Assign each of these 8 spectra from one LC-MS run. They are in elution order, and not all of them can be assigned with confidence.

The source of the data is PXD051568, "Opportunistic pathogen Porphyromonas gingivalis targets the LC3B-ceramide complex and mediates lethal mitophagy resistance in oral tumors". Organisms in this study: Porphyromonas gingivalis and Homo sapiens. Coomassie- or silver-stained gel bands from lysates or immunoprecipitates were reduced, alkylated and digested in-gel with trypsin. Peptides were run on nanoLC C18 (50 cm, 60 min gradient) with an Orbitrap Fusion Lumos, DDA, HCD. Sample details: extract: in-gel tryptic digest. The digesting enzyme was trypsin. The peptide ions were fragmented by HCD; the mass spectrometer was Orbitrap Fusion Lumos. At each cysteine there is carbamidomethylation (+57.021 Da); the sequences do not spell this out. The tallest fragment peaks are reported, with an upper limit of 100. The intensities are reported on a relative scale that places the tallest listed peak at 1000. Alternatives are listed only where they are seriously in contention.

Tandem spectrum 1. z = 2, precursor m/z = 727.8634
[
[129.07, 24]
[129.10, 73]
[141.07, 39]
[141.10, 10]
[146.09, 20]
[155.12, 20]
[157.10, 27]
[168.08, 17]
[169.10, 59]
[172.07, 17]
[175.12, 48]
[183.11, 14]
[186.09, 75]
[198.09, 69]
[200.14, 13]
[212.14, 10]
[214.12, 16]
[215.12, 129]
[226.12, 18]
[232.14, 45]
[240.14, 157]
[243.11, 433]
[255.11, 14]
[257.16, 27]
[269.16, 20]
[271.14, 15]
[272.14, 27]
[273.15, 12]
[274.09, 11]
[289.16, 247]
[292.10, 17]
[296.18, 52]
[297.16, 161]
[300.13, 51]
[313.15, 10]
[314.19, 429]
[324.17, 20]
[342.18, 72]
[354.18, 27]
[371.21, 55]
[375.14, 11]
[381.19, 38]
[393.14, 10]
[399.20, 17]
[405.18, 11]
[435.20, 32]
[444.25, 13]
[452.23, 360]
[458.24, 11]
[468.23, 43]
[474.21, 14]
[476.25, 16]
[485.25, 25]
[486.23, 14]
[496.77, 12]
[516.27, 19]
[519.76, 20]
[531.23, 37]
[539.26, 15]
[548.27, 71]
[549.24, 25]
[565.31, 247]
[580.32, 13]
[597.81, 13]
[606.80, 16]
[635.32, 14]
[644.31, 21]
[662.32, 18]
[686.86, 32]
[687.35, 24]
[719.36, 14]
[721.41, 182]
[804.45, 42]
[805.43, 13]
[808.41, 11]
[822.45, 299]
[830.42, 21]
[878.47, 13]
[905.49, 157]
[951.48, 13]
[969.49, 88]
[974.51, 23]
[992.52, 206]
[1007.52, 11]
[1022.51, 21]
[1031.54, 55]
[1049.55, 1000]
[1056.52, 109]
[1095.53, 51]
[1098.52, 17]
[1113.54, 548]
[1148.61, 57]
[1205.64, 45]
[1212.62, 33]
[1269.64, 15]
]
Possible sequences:
* GGAGVGSM[+15.9949]TK[+27.9949]IYGGR [90%]
Fragment ions:
175.12	y1
232.14	y2
289.16	y3
452.23	y4
565.31	y5
721.41	y6
822.45	y7
969.49	y8
485.25	y8(2+)
1056.52	y9
1113.54	y10
1212.62	y11
1269.64	y12
635.32	y12(2+)
186.09	b3
243.11	b4
342.18	b5
399.20	b6
486.23	b7
215.12	y2-17
272.14	y3-17
435.20	y4-17
804.45	y7-18
805.43	y7-17
905.49	y8-64
951.48	y8-18
476.25	y8-18(2+)
992.52	y9-64
519.76	y9-18(2+)
1049.55	y10-64
1095.53	y10-18
548.27	y10-18(2+)
1148.61	y11-64
597.81	y11-18(2+)
1205.64	y12-64
662.32	y13-17(2+)
168.08	b3-18
324.17	b5-18
381.19	b6-18
468.23	b7-18
314.19	a5
371.21	a6
458.24	a7
719.36	precursor-17(2+)
129.07	int. GA
129.10	int. GV-28
157.10	int. GV
214.12	int. GVG
274.09	int. GSM[+15.9949]-18
292.10	int. GSM[+15.9949]
393.14	int. GSM[+15.9949]T
405.18	int. M[+15.9949]TK[+27.9949]

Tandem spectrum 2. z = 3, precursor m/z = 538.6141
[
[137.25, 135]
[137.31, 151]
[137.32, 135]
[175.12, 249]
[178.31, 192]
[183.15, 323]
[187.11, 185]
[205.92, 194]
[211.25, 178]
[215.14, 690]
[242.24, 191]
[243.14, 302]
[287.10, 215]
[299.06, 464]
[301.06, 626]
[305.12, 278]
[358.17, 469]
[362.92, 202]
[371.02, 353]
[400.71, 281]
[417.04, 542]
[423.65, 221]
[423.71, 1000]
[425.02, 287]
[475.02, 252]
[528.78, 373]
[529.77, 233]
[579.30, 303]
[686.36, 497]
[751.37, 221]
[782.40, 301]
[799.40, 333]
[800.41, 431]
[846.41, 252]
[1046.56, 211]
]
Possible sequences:
* IEDVTPIPS[+27.9949]DSTRR [15%]
* IEDVTPIPSDS[+27.9949]TRR [15%]
* other [70%]
Fragment ions (first sequence):
175.12	y1
846.41	y7
423.71	y7(2+)
528.78	y9(2+)
579.30	y10(2+)
686.36	y12(2+)
243.14	b2
358.17	b3
215.14	a2

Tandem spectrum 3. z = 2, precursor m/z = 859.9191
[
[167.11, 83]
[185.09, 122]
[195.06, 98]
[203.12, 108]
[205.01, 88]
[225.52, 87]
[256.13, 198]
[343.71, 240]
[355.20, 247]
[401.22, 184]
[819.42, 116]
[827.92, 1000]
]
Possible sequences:
* [+42.0106]-AAAVAM[+15.9949]ETDDAGNRLR [40%]
* other [60%]
Fragment ions:
185.09	b2
256.13	b3
355.20	b4

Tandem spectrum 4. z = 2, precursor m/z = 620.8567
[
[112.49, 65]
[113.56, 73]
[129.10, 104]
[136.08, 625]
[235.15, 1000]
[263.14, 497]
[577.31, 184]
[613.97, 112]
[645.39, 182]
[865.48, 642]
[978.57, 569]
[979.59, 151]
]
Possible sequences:
* YVLGYK[+27.9949]QTLK [35%]
* other [65%]
Fragment ions:
645.39	y5
865.48	y7
978.57	y8
263.14	b2
129.10	y1-18
235.15	a2
136.08	Imm-Y

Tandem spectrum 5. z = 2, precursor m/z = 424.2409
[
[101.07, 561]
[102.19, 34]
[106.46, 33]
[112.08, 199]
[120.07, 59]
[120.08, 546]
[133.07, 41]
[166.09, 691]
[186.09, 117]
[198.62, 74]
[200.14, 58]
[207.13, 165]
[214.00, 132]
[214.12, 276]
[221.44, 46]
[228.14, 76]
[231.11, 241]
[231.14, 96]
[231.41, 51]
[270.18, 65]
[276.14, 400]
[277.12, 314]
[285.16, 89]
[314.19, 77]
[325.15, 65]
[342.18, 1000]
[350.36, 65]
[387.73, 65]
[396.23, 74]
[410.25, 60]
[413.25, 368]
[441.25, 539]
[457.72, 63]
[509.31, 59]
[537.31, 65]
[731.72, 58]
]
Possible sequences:
* K[+27.9949]GQVIQF [80%]
* [+27.9949]-KGQVIQF [10%]
Fragment ions (first sequence):
166.09	y1
214.12	b2
342.18	b3
441.25	b4
276.14	y2-18
277.12	y2-17
325.15	b3-17
314.19	a3
186.09	int. GQ
285.16	int. GQV
101.07	Imm-Q
120.08	Imm-F

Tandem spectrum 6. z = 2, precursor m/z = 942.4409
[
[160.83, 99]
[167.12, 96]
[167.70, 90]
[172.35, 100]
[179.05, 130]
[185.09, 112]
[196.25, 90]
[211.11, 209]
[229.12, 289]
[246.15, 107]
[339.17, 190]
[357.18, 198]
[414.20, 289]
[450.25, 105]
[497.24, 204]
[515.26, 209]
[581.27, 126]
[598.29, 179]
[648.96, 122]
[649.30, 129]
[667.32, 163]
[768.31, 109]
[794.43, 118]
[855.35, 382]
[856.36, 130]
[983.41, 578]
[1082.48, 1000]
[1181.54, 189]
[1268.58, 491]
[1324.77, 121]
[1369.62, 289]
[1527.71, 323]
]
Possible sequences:
* [+27.9949]-VTQGTTSVVQSFNRGDC [85%]
* other [15%]
Fragment ions:
179.05	y1
768.31	y6
855.35	y7
983.41	y8
1082.48	y9
1181.54	y10
1268.58	y11
1369.62	y12
1527.71	y14
229.12	b2
357.18	b3
414.20	b4
515.26	b5
211.11	b2-18
339.17	b3-18
497.24	b5-18
598.29	b6-18

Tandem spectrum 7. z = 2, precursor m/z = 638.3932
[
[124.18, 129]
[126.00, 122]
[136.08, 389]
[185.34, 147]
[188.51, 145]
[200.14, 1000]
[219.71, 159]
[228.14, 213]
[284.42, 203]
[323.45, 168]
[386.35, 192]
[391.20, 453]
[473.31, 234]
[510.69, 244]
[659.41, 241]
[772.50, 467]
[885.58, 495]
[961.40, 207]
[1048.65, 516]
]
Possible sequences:
* NLYIISVK[+27.9949]GIK [65%]
* NLYIISVKGIK[+27.9949] [25%]
Fragment ions (first sequence):
473.31	y4
659.41	y6
772.50	y7
885.58	y8
1048.65	y9
228.14	b2
391.20	b3
200.14	a2
136.08	Imm-Y

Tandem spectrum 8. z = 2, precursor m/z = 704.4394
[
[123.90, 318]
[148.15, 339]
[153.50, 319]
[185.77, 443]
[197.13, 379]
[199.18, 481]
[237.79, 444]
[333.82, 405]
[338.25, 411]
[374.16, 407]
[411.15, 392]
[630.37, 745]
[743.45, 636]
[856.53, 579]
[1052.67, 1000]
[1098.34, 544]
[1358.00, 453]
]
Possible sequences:
* LLEPVLLLGK[+27.9949]ER [40%]
* other [60%]
Fragment ions:
630.37	y5
743.45	y6
856.53	y7
1052.67	y9
199.18	a2
197.13	int. PV